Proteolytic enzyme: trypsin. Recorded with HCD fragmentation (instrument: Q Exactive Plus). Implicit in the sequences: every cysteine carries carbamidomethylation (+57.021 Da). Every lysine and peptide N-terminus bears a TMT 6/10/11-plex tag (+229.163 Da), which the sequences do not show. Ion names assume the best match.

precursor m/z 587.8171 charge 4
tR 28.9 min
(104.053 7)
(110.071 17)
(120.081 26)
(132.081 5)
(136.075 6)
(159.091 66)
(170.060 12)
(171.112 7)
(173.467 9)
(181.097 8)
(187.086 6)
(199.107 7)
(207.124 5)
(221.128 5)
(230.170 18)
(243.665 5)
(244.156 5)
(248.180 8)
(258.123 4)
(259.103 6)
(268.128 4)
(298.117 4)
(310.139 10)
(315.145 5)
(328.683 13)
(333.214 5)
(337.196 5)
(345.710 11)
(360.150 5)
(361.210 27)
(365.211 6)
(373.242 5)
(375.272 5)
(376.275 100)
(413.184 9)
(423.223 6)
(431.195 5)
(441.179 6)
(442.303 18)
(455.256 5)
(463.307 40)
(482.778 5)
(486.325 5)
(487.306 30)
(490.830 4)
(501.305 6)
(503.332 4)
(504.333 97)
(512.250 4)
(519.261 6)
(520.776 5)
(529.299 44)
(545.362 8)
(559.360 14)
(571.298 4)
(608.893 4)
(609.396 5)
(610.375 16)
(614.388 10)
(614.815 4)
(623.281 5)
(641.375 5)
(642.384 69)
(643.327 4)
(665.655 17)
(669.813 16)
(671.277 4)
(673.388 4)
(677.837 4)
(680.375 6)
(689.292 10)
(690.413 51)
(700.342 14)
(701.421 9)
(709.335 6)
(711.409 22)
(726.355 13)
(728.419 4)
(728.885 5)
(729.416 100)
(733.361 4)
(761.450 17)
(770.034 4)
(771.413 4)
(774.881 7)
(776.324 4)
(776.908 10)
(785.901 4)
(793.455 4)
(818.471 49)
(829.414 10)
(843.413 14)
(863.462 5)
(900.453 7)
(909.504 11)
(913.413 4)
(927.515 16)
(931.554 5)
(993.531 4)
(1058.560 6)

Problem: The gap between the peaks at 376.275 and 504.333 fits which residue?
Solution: The observed gap, 128.058, agrees with the residue mass of glutamine (Q), 128.059.

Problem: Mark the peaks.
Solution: y1 (376.275); y2 (504.333); y3 (690.413); y3^2+ (345.710); y4 (761.450); y5 (818.471); y6 (931.554); b1 (361.210); b3 (529.299); b4 (642.384); b5 (729.416); b7 (927.515); b8 (1058.560); y2-18 (486.325); y2-17 (487.306); y2-17^2+ (244.156); y3-17 (673.388); y3-17^2+ (337.196); b5-18 (711.409); b7-18 (909.504); a1 (333.214); a3 (501.305); a4 (614.388); a5 (701.421); internal IG (171.112); internal PT-18 (181.097); internal PT (199.107); internal AW (258.123); internal SGN (259.103); internal WQ (315.145); internal TSGN (360.150); internal PTMT (431.195); immonium M (104.053); immonium W (159.091); intact tag (230.170)

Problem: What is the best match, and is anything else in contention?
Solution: MPALSPTMTSGNIGAWQK (confidence 0.99)

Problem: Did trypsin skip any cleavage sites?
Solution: No site was missed.

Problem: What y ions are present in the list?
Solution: y1, y2, y3, y4, y5 and y6.

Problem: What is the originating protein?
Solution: Dihydrolipoyllysine-residue acetyltransferase component of pyruvate dehydrogenase complex, mitochondrial (CTHT_0032020, G0S4X6, Chaetomium thermophilum), residues 39 to 56.

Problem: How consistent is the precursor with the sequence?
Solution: The deviation from the calculated m/z of 587.8181 is -1.7 ppm.